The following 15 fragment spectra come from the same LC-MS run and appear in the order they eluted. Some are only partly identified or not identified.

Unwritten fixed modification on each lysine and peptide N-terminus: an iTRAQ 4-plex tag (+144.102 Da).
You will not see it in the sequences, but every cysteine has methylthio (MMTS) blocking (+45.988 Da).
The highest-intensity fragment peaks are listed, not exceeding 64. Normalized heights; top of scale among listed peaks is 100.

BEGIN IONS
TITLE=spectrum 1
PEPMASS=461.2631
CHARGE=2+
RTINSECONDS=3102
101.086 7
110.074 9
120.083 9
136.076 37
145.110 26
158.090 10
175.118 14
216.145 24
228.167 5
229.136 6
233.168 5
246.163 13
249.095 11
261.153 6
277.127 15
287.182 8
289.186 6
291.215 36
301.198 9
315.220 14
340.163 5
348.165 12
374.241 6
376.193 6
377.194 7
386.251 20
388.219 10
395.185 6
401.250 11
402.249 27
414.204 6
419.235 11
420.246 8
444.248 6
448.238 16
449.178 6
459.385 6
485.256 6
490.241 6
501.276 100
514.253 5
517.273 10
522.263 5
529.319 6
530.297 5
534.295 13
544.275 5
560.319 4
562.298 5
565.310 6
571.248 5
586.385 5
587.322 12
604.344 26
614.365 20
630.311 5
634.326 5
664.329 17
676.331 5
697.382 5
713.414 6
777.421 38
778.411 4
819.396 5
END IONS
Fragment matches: nothing assigned
Candidate peptides: no reliable match

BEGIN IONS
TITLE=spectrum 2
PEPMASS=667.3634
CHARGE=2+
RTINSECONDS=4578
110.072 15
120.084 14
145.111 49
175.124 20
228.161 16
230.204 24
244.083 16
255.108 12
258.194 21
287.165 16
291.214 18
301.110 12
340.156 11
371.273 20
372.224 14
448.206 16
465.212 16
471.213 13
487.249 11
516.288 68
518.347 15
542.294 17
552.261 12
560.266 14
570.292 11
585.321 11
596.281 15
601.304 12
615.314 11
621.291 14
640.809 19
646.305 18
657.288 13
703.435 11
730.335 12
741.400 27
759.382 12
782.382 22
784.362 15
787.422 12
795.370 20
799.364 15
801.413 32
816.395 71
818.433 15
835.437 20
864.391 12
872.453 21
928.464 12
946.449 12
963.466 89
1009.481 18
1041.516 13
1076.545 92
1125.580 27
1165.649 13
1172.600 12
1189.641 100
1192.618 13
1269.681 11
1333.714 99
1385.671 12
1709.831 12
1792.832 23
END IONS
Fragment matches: 516.288 -> y4; 759.382 -> y6; 816.395 -> y7; 963.466 -> y8; 1076.545 -> y9; 258.194 -> b1; 371.273 -> b2; 518.347 -> b3; 703.435 -> b5; 799.364 -> y7-17; 946.449 -> y8-17; 120.084 -> immonium F; 145.111 -> cleaved tag
Candidate peptides:
1. LLFGQDQVNR (prob. 0.99)

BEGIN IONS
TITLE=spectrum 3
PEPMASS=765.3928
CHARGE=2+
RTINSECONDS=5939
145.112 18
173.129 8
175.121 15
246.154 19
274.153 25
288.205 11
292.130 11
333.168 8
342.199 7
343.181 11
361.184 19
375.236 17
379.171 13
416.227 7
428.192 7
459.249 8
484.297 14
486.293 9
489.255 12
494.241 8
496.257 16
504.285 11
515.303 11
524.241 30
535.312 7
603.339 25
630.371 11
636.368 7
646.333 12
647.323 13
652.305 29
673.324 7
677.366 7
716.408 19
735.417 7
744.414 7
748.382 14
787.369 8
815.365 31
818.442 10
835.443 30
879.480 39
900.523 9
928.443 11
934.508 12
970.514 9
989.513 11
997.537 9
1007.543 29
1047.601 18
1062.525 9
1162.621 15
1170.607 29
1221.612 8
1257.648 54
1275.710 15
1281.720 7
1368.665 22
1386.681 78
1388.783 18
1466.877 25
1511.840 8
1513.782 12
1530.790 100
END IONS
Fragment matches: nothing assigned
Candidate peptides: no reliable match

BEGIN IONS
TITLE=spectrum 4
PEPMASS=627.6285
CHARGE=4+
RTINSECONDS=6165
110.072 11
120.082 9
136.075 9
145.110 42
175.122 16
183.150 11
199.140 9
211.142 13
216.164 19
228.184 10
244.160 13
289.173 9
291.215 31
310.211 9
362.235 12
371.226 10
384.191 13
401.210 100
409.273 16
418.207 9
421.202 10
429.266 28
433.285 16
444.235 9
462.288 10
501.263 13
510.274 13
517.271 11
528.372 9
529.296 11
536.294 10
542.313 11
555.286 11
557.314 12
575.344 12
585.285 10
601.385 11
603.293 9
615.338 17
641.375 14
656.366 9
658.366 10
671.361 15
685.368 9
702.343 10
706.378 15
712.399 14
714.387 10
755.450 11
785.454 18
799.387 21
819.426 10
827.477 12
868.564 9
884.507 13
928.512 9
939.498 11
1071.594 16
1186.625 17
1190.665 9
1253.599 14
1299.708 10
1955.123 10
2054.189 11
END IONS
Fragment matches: 175.122 -> y1; 401.210 -> y3; 702.343 -> y6; 799.387 -> y7; 1071.594 -> y8; 536.294 -> y8^2; 1186.625 -> y9; 1299.708 -> y10; 928.512 -> y14^2; 1955.123 -> y15; 2054.189 -> y16; 755.450 -> y18^3; 384.191 -> y3-17; 884.507 -> y13-17^2; 310.211 -> int PIV; 145.110 -> cleaved tag
Candidate peptides:
1. VPIVVAVNKIDKPSVDPER (prob. 0.99)

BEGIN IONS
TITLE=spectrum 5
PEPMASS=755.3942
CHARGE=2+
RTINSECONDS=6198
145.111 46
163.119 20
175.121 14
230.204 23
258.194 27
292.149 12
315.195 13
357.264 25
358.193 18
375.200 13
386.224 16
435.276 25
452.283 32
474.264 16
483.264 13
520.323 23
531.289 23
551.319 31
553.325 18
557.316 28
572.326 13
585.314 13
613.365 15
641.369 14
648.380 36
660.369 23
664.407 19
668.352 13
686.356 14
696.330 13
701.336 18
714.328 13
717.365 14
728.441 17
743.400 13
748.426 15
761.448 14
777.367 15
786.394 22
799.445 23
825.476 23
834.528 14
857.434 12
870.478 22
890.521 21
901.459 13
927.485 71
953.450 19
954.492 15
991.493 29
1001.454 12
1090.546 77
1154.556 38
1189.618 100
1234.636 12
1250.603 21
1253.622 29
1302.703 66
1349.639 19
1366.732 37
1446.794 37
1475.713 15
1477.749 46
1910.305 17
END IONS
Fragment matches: nothing assigned
Candidate peptides: unidentified

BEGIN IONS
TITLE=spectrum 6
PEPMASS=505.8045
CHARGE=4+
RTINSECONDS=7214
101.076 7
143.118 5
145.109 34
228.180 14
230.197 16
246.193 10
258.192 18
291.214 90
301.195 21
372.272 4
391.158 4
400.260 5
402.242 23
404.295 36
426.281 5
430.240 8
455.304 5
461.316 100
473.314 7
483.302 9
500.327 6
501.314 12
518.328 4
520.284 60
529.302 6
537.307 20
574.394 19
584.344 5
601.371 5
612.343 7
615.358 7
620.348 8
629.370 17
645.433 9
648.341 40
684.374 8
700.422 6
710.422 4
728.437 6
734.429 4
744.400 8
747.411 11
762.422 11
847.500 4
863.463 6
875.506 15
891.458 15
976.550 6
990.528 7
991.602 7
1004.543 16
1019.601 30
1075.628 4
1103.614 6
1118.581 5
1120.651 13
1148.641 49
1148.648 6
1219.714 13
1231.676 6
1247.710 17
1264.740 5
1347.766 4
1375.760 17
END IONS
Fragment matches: 291.214 -> y1; 404.295 -> y2; 461.316 -> y3; 574.394 -> y4; 645.433 -> y5; 501.314 -> y8^2; 258.192 -> b1; 520.284 -> b3; 648.341 -> b4; 747.411 -> b5; 1019.601 -> b6; 1148.648 -> b7; 1247.710 -> b8; 1375.760 -> b9; 615.358 -> b8-18^2; 230.197 -> a1; 620.348 -> a4; 1120.651 -> a7; 1219.714 -> a8; 372.272 -> int VK; 391.158 -> int FDQ; 402.242 -> int KE; 500.327 -> int QVK; 629.370 -> int QVKE; 145.109 -> cleaved tag
Candidate peptides:
1. LFDQVKEVQALGLK (prob. 0.99)

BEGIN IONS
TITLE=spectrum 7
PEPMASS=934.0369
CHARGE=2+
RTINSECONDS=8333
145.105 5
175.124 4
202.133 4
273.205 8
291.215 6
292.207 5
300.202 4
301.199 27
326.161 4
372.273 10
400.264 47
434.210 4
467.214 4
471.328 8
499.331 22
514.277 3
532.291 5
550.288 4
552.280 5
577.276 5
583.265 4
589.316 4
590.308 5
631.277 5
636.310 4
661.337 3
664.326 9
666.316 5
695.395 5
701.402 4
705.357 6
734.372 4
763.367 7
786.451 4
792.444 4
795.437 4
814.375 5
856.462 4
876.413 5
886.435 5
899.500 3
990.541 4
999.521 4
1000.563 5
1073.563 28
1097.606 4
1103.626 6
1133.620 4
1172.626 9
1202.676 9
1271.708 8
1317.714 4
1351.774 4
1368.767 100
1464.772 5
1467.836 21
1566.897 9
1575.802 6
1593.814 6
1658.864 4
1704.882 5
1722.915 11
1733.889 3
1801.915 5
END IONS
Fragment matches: 1073.563 -> y10; 1172.626 -> y11; 1271.708 -> y12; 1368.767 -> y13; 1467.836 -> y14; 1566.897 -> y15; 202.133 -> b1; 301.199 -> b2; 400.264 -> b3; 499.331 -> b4; 273.205 -> a2; 372.273 -> a3
Candidate peptides:
1. GVVVPVVPSAQTLFGPR (prob. 0.90)

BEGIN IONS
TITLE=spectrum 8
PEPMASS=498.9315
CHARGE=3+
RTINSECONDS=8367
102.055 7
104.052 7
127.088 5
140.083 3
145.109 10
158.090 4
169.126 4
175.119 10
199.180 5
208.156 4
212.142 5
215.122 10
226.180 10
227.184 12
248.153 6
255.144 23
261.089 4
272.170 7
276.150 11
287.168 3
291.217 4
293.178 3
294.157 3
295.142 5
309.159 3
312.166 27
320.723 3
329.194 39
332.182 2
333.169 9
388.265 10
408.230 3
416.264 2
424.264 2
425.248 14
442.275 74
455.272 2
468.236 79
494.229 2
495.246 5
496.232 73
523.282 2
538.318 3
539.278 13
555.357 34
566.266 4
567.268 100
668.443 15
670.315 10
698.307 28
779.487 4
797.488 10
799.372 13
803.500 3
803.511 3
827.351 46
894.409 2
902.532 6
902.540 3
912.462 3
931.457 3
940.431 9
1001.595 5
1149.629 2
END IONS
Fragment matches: 175.119 -> y1; 272.170 -> y2; 329.194 -> y3; 442.275 -> y4; 555.357 -> y5; 668.443 -> y6; 797.488 -> y7; 276.150 -> b1; 333.169 -> b2; 496.232 -> b3; 567.268 -> b4; 698.307 -> b5; 827.351 -> b6; 940.431 -> b7; 158.090 -> y1-17; 255.144 -> y2-17; 312.166 -> y3-17; 424.264 -> y4-18; 425.248 -> y4-17; 248.153 -> a1; 468.236 -> a3; 539.278 -> a4; 670.315 -> a5; 261.089 -> int ME; 102.055 -> immonium E; 104.052 -> immonium M; 145.109 -> cleaved tag
Candidate peptides:
1. MGYAMELILGPR (prob. 0.99)

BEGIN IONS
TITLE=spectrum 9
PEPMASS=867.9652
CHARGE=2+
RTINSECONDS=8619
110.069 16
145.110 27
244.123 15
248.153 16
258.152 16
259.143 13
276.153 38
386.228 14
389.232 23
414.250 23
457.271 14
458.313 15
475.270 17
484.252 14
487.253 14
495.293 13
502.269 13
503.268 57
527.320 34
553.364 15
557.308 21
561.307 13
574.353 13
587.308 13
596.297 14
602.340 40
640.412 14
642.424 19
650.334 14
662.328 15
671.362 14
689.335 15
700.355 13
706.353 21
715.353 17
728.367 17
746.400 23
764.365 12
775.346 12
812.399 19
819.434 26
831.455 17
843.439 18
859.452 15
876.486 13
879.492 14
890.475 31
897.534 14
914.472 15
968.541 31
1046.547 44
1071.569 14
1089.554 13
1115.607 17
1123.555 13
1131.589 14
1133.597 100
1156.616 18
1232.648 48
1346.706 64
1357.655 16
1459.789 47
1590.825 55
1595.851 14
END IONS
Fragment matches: 706.353 -> y6; 819.434 -> y7; 890.475 -> y8; 1046.547 -> y10; 1133.597 -> y11; 1232.648 -> y12; 1346.706 -> y13; 276.153 -> b1; 389.232 -> b2; 503.268 -> b3; 602.340 -> b4; 746.400 -> b6; 1459.789 -> b13; 258.152 -> y2-18; 259.143 -> y2-17; 689.335 -> y6-17; 1115.607 -> y11-18; 671.362 -> b5-18; 248.153 -> a1; 859.452 -> precursor-17^2; 145.110 -> cleaved tag
Candidate peptides:
1. MINVSGVALGMIETR (prob. 0.99)

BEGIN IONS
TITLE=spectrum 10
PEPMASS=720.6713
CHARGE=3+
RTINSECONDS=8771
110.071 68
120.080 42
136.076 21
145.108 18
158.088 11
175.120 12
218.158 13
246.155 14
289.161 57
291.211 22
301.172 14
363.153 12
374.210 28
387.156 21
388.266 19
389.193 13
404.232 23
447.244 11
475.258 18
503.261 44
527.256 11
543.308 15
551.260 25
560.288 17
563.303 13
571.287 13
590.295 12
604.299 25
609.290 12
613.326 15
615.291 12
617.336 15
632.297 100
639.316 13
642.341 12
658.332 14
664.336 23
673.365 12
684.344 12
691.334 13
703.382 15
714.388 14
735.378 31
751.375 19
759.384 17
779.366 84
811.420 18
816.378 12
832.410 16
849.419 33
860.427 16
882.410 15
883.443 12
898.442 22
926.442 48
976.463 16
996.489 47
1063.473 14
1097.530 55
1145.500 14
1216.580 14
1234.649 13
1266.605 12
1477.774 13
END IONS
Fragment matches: 175.120 -> y1; 289.161 -> y3; 551.260 -> y5; 664.336 -> y6; 735.378 -> y7; 849.419 -> y8; 996.489 -> y9; 1097.530 -> y10; 691.334 -> y12^2; 246.155 -> b1; 374.210 -> b2; 503.261 -> b3; 632.297 -> b4; 779.366 -> b5; 926.442 -> b6; 387.156 -> y4-17; 832.410 -> y8-17; 1216.580 -> y11-18; 609.290 -> y11-17^2; 218.158 -> a1; 475.258 -> a3; 751.375 -> a5; 898.442 -> a6; 110.071 -> immonium H; 120.080 -> immonium F; 145.108 -> cleaved tag
Candidate peptides:
1. TQEEFFHTFNALFDGGR (prob. 0.99)

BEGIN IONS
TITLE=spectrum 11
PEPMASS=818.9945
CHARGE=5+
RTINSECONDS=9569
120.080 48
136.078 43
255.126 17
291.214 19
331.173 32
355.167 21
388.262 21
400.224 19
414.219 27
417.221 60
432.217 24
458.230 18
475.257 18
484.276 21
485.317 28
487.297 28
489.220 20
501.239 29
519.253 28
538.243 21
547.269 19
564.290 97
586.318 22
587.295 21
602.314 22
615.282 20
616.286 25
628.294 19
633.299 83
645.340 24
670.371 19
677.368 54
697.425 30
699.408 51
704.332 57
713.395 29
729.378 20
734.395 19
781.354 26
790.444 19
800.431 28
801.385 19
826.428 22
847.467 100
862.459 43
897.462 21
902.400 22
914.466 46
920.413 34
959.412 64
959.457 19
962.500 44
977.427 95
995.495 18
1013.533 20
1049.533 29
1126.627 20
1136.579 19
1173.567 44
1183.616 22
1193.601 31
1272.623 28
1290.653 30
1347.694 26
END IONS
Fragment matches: nothing assigned
Candidate peptides: unidentified

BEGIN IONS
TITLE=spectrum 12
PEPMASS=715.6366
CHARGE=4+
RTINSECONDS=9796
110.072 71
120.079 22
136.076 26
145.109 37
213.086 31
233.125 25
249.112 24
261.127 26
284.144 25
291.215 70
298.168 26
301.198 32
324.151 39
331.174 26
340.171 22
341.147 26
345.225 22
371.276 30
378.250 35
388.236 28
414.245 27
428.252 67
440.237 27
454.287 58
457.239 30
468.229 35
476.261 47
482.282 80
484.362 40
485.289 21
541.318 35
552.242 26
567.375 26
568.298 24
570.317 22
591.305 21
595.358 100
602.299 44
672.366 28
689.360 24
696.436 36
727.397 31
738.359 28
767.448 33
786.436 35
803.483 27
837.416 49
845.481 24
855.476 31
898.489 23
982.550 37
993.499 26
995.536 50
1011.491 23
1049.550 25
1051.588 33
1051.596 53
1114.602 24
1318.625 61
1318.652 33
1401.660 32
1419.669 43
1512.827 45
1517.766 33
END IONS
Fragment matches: nothing assigned
Candidate peptides: unknown

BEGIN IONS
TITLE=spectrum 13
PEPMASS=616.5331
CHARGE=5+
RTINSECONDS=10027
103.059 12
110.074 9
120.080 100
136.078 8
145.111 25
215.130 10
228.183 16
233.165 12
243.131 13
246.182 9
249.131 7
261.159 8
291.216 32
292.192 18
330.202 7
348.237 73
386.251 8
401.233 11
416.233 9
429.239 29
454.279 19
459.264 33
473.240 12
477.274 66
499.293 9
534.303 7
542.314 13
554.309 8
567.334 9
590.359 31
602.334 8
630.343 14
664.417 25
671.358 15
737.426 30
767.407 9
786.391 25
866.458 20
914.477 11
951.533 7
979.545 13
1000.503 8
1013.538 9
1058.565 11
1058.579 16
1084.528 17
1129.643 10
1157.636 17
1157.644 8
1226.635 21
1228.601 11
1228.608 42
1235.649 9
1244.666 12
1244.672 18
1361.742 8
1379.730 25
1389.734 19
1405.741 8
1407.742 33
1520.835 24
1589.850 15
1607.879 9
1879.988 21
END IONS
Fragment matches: nothing assigned
Candidate peptides: not identified

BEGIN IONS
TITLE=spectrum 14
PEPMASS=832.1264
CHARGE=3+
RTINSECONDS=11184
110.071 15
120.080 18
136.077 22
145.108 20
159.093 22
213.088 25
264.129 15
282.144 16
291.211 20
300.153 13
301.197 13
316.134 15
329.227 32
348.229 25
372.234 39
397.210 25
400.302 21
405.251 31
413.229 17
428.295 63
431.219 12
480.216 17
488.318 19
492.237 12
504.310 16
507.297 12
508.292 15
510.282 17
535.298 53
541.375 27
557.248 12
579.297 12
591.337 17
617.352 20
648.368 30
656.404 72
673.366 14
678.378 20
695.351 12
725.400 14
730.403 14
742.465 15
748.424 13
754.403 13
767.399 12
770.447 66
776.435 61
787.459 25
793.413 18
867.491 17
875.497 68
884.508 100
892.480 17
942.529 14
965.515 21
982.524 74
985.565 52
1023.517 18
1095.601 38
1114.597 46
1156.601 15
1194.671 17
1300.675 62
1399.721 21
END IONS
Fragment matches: 488.318 -> y4; 617.352 -> y5; 787.459 -> y7; 884.508 -> y8; 985.565 -> y9; 1114.597 -> y10; 1300.675 -> y11; 1399.721 -> y12; 329.227 -> b2; 428.295 -> b3; 541.375 -> b4; 656.404 -> b5; 770.447 -> b6; 867.491 -> b7; 982.524 -> b8; 1095.601 -> b9; 1194.671 -> b10; 400.302 -> a3; 282.144 -> int GLE-18; 300.153 -> int GLE; 159.093 -> immonium W; 145.108 -> cleaved tag
Candidate peptides:
1. LAVLDNPDIVWETPGLELLSR (prob. 0.99)

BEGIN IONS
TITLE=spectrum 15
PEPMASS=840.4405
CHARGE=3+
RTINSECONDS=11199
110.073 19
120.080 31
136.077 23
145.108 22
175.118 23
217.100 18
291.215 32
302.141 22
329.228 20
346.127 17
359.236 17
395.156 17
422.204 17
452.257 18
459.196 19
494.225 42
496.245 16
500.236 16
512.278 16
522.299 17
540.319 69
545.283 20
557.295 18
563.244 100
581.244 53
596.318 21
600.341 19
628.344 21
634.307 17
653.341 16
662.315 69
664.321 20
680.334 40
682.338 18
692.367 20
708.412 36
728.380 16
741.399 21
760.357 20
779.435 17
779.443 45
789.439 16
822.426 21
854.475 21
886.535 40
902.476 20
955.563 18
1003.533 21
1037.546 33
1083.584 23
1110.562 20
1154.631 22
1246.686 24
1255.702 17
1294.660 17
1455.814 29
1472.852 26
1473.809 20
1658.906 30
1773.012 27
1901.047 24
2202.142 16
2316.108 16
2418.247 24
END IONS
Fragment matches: 175.118 -> y1; 359.236 -> y3; 329.228 -> b2; 540.319 -> b4; 708.412 -> b6; 779.443 -> b7; 1110.562 -> b10; 136.077 -> immonium Y; 145.108 -> cleaved tag
Candidate peptides:
1. AIPNPAAMEAVYQTLLM(+15.99)ADALR (prob. 0.70)
2. AIPNPAAM(+15.99)EAVYQTLLMADALR (prob. 0.15)
The fragments leave the site open.

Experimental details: Organism(s): Acidithiobacillus ferrooxidans ATCC 53993. enzyme=trypsin. MS/MS acquired on TripleTOF 5600.